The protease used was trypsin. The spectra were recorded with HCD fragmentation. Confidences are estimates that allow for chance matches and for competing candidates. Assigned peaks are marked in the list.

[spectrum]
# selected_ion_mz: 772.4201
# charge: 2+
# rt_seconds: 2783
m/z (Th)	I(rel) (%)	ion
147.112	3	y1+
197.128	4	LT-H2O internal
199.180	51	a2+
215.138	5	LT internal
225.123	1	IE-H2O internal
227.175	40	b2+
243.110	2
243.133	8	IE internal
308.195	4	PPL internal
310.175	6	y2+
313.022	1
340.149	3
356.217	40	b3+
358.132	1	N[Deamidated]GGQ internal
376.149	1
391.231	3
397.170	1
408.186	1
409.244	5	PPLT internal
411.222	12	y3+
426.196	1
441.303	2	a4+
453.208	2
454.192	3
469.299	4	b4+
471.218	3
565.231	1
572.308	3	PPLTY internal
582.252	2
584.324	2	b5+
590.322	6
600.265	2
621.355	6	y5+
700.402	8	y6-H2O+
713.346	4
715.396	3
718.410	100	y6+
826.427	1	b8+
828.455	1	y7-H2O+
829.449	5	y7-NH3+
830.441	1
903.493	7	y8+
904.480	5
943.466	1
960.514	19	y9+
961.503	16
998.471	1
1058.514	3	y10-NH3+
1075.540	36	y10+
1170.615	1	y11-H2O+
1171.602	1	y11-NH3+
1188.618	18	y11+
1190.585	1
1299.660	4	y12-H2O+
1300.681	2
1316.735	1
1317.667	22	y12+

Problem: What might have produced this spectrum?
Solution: IIELN[Deamidated]GGQPPLTYK, secure, 99%

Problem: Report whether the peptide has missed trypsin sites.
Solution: None were missed.

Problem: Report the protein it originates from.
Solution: Cryptochrome-1 (CRY1, Q16526), residues 138 to 151.

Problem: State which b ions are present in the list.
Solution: b2, b3, b4, b5 and b8.

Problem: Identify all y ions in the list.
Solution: y1, y2, y3, y5, y6, y8, y9, y10, y11 and y12.